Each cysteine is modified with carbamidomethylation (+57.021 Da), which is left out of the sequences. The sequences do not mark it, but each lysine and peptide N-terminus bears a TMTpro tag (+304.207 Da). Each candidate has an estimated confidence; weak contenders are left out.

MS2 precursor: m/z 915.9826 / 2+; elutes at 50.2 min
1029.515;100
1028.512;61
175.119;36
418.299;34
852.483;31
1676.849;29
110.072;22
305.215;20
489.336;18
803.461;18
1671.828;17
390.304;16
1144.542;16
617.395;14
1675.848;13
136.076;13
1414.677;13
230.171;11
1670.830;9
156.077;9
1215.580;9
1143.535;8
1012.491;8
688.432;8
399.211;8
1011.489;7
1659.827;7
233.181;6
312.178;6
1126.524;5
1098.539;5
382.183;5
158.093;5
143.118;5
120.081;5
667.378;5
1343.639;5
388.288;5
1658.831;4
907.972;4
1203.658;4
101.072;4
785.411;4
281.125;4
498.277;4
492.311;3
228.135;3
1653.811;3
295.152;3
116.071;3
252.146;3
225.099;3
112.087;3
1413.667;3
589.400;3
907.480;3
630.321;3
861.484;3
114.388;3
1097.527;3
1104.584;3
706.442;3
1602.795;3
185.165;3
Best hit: LAQAN(deam)GWGVMVSHR
Match probability: 0.99
Molecular formula: C74[13C]7H128N22[15N]2O22S | Calculated mass: 1829.9531 Da | Explained intensity: 46% | Bond coverage: 10 of 13 | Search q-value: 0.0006 | Stretches of unproven order: G6-W7, G8-M10
Interpreted peaks:
101.072 → immonium Q
110.072 → immonium H
112.087 → immonium R-NH3
158.093 → y1-NH3
175.119 → y1
225.099 → int(SH)
295.152 → y2-NH3
305.215 → tag ion
312.178 → y2
382.183 → y3-NH3
390.304 → a1
399.211 → y3
418.299 → b1
489.336 → b2
498.277 → y4
589.400 → a3
617.395 → b3
688.432 → b4
785.411 → y7
803.461 → b5
907.480 → prec-NH3^2
1011.489 → y9-NH3
1012.491 → y9-NH3 13C
1028.512 → y9
1143.535 → y10
1413.667 → y13

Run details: The specimen is from Homo sapiens. Sample details: material: cells; health: childhood B cell precursor acute lymphoblastic leukemia; extract: soluble protein after heat treatment; fraction: 55. Digestion protease: trypsin. The fragmentation method was HCD, and the measurements were made on Q Exactive HF.